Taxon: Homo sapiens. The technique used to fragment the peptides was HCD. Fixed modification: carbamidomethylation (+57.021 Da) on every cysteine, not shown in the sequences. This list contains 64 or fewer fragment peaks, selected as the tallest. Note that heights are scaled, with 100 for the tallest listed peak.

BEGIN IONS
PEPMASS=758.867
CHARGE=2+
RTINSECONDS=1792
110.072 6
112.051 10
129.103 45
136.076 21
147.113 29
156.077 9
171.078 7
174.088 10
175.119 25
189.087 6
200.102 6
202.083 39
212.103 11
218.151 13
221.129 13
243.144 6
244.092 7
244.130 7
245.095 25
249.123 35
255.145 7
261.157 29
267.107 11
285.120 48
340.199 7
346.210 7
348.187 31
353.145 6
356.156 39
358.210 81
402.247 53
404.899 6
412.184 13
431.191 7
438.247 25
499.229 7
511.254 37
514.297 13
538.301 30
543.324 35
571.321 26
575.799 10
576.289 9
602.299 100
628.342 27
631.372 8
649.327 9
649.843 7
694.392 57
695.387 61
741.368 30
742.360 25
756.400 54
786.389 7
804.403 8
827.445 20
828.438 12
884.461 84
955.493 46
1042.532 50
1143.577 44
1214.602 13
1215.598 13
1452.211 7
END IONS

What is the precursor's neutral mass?
By the relation M = (m/z − 1.00728) × 2, M is 1515.719 Da.

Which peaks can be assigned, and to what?
884.461 → y11
756.400 → y9
1042.532 → y13
285.120 → b3-H2O
955.493 → y12
129.103 → y1-H2O
1143.577 → y14
356.156 → b4-H2O
202.083 → b2
147.113 → y1
571.321 → y7
827.445 → y10
514.297 → y6
218.151 → y2
1215.598 → y15 isotope
1214.602 → y15
174.088 → a2
649.327 → y16-H2O++
346.210 → y4
200.102 → int(AGA)

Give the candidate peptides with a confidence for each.
1. NSTATSAGAGQGPAGAAK [high, 99%]